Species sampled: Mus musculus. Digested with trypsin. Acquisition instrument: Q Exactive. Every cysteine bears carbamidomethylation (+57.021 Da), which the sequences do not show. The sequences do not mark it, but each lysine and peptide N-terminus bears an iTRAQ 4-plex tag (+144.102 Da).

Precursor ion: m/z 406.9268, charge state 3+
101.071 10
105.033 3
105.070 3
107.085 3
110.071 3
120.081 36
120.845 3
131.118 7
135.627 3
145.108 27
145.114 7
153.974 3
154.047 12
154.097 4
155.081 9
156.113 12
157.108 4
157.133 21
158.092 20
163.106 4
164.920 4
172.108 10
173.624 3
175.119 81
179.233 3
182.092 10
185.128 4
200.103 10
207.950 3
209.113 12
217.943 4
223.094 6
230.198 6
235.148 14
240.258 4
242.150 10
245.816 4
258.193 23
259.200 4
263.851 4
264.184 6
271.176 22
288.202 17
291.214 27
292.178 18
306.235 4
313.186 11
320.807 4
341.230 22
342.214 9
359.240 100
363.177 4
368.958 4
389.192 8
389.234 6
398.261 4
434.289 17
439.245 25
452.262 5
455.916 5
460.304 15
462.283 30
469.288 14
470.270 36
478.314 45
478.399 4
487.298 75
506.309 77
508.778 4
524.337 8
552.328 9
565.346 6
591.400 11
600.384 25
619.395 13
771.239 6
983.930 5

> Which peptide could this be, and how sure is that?
1. ITFLLQAIR (high, 99%)

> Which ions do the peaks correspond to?
Q immonium at 101.071, F immonium at 120.081, intact tag at 145.108, y1-18 at 157.108, int. AI-28 at 157.133, y1-17 at 158.092, int. QA-28 at 172.108, y1 at 175.119, int. AI at 185.128, int. QA at 200.103, a1 at 230.198, int. LQ at 242.150, b1 at 258.193, y2-17 at 271.176, y2 at 288.202, y5-17^2+ at 292.178, int. LQA at 313.186, b2-18 at 341.230, y3-17 at 342.214, b2 at 359.240, y4-18 at 469.288, y4-17 at 470.270, a3 at 478.314, y4 at 487.298, b3 at 506.309, a4 at 591.400, y5 at 600.384, b4 at 619.395

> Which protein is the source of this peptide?
Importin-5 (Ipo5, Q8BKC5), residues 42 to 50.

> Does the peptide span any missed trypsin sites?
Count: 0.